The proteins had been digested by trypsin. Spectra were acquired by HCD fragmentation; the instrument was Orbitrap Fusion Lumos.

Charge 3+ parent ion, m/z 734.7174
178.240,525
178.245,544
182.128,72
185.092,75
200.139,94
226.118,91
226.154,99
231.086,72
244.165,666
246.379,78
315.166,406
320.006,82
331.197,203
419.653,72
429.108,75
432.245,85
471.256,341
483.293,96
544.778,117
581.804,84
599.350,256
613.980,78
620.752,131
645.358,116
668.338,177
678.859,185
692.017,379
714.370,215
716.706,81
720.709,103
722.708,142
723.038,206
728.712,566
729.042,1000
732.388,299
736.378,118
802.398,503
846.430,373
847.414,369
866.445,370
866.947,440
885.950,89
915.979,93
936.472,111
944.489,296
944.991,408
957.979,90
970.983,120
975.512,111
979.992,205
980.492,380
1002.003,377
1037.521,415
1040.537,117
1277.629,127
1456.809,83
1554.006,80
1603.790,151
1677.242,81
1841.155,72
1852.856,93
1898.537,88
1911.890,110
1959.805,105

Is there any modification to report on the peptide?
Yes, it has deamidation on N10.

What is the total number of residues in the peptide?
Peptide length = 22 residues.

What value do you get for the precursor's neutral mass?
2201.130 Da, calculated as (m/z − 1.00728) × 3.

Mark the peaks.
y2 +PK 244.17, y3 +S 331.20, y4 +T 432.25, y7 +AAA 645.36, y8 +S 732.39, y9 +N 846.43, y12++ +STK 581.80, y13 +N(+0.98) 1277.63, y16 +PQT 1603.79, y16++ 802.40, y17++ +K 866.45, y18++ +V 915.98, y19++ +G 944.49, y20++ +D 1002.00, y20+++ 668.34, y21++ +A 1037.52, y21+++ 692.02, b2 +KA 200.14, b3 +D 315.17, b5 +GV 471.26, b6 +K 599.35, b10 1040.54, b13++ +STK 678.86, b18++ 885.95, b19++ +T 936.47, b20++ +S 979.99, y2-H2O 226.15, y8-H2O 714.37, b2-H2O 182.13, b20-H2O++ 970.98, precursor-H2O+++ 728.71, precursor-NH3+++ 729.04, int SP 185.09, int PQ 226.12, y17++ iso1 866.95, y19++ iso1 944.99, b20++ iso1 980.49

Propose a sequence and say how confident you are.
KADGVKPQTN(+0.98)STKNSAAATSPK
Confidence in the match: 90%
Competing matches: KADGVKPQTNSTKN(+0.98)SAAATSPK (confidence 5%)
Too few site-determining ions to place the modification firmly.